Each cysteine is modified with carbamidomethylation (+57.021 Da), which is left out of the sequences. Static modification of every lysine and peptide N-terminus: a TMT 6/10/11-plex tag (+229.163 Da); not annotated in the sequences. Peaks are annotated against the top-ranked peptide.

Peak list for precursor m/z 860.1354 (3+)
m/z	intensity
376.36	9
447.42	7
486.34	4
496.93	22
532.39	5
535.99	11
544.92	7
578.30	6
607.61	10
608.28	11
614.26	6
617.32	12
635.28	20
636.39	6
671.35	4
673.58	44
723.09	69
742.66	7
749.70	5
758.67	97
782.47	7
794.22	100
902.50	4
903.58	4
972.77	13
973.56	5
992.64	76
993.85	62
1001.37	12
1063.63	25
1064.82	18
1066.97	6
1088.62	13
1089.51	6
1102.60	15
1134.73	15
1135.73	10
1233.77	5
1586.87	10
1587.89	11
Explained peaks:
376.36  y1
447.42  y2
486.34  b3
496.93  y7^2+
532.39  y8^2+
544.92  b10^2+
578.30  y3
614.26  b5
635.28  y4
636.39  y4 13C
671.35  b6
673.58  b13^2+
723.09  b14^2+
742.66  b7
758.67  b15^2+
782.47  y5
794.22  b16^2+
902.50  b8
972.77  b19^2+
992.64  y7
1001.37  b20^2+
1063.63  y8
1064.82  y8 13C
1088.62  b10
1089.51  b10 13C
1134.73  y9
1135.73  y9 13C
1233.77  y10
1586.87  b16
1587.89  b16 13C
Call: GAQGAGACSVSGLVAAPLFGMAK, 99%
Modified residues: only the fixed ones | Calculated mass: 2577.3813 Da | Mass error: +1.2 ppm | Bonds covered: 15 of 22 | Protein match: Narbonolide/10-deoxymethynolide synthase PikA1 (PAPYR_8948, A0ABQ8U9J5) | Taxon: Paratrimastix pyriformis | Order not fixed by the main ion series: G1-Q3, G4-A5, S9-V10, S11-L13, P17-L18

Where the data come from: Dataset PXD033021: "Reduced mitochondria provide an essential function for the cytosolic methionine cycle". Organism: Paratrimastix pyriformis. Sample conditions: material: cells; tmt channels: differential centrifugation subcellular fractions (LOPIT). Proteins were subjected to digestion with trypsin. The measurements used Orbitrap Fusion as the mass spectrometer and CID for fragmentation. Fragments were measured at unit resolution, so match them within 0.5 m/z.